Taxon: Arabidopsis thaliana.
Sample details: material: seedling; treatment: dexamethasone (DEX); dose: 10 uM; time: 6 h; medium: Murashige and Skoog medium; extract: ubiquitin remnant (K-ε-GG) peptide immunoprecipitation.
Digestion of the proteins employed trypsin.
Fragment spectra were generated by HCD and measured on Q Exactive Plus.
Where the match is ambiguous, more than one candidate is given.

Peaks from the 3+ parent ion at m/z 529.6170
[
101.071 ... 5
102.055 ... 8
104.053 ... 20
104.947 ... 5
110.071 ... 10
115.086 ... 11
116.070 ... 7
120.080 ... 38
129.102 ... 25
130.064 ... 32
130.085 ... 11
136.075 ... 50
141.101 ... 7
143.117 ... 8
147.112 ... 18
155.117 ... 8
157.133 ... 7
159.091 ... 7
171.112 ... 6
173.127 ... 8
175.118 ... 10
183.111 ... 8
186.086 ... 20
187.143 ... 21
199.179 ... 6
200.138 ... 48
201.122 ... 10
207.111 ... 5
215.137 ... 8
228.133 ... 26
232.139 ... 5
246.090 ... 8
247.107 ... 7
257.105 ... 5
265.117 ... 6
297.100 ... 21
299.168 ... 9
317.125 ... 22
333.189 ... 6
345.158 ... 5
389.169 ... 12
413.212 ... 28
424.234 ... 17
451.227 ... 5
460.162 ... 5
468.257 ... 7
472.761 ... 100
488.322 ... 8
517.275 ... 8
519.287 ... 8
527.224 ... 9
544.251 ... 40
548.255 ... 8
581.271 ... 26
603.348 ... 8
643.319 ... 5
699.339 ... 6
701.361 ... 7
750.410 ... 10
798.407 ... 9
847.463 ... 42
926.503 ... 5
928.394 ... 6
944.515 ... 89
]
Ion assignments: Imm-M at 104.053, Imm-F at 120.080, y(1)-H2O at 129.102, y(1)-NH3 at 130.085, y(1) at 147.112, int(AN) at 186.086, a(2) at 200.138, b(2) at 228.133, int(NM) at 246.090, b(3) at 299.168, int(ANM) at 317.125, int(NMV) at 345.158, b(4) at 413.212, y(6)^2+ at 424.234, y(7)^2+ at 472.761, y(3) at 488.322, b(5)-NH3 at 527.224, b(5) at 544.251, y(4) at 603.348, b(6) at 643.319, int(PPFDK(+114.04)) at 699.339, int(PFDK(+114.04)V) at 701.361, y(5) at 750.410, int(PPFDK(+114.04)V) at 798.407, y(6) at 847.463, y(7)-H2O at 926.503, y(7) at 944.515
Sequences that fit:
1. NIANMVPPFDK(+114.04)VK, probability 0.99
Mods: a diglycine remnant of ubiquitin on K11
Formula: C71H115N19O20S
Explained intensity: 62%
Order not shown by the fragments: N1-I2, K11-V12